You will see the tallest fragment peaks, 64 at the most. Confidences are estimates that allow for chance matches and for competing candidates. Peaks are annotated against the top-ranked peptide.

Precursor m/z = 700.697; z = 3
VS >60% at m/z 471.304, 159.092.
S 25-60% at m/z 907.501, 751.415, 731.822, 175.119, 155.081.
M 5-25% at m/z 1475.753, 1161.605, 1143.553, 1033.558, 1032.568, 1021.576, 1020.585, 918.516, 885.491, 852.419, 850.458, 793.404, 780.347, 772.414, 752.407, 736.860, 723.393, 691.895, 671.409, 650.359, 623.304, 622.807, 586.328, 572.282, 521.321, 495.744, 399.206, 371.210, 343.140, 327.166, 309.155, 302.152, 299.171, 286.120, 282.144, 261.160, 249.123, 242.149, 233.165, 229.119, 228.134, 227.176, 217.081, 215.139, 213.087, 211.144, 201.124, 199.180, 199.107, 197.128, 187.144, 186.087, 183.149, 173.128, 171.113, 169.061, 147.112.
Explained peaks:
* 471.304 = y4
* 159.092 = imm(W)
* 175.119 = y1
* 772.414 = y6
* 186.087 = b2
* 1161.605 = y9
* 1032.568 = y8
* 885.491 = y7
* 586.328 = y5
* 169.061 = b2-NH3
* 327.166 = internal-PTQ
* 309.155 = internal-PTQ-H2O
* 850.458 = y14-NH3^2
* 1475.753 = y12
Peptide: ANPTQLNTVEFLWDPAKR - 90%
Formula: C95H146N26O28 | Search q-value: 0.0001 | From protein: Alpha-globin transcription factor CP2 (TFCP2, Q12800) | Protein positions: 165-182 | Precursor neutral mass: 2099.069 Da | Stretches of unproven order: A1-N2, P3-L6, N7-V9, P15-K17

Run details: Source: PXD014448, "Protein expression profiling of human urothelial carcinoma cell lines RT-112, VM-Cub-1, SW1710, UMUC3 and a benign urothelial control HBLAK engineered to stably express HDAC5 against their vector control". Organism: Homo sapiens. Sample conditions: strain: VM-CUB-1; material: cultured cells; genotype: empty vector control; health: urothelial carcinoma; medium: DMEM GlutaMAX with 10% fetal calf serum. The protein sample was treated with trypsin for digestion. Acquisition details: instrument Q Exactive, fragmentation HCD.